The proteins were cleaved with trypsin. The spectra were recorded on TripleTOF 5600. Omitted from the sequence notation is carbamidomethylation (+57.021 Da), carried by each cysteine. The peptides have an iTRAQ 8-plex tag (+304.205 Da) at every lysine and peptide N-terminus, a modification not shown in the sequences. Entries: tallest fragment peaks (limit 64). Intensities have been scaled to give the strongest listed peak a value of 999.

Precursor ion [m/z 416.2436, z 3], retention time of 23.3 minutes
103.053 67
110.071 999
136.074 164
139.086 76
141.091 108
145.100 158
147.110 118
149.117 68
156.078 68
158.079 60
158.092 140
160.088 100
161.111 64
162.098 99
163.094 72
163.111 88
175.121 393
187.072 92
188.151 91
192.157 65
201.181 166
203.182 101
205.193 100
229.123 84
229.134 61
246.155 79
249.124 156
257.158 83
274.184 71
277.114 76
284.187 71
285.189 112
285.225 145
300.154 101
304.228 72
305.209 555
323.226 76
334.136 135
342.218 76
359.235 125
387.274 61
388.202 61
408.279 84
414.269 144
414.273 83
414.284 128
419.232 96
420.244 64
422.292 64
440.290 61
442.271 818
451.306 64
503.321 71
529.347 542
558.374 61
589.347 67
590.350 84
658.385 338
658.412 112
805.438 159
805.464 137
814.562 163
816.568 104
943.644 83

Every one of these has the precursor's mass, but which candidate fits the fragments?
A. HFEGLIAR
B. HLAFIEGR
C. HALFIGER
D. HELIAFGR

Answer: A
Matched b and y ions by option: 9 for A, 3 for B, 4 for C and 3 for D.

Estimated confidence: confident, 99%
Annotation: immonium H at 110.071; y1-NH3+ at 158.092; y1+ at 175.121; int. EG at 187.072; y2-NH3+ at 229.134; y2+ at 246.155; int. EGL at 300.154; int. FEG at 334.136; y3-NH3+ at 342.218; y3+ at 359.235; b4++ at 388.202; a1+ at 414.273; b1+ at 442.271; y5+ at 529.347; b2+ at 589.347; y6+ at 658.385; y7+ at 805.464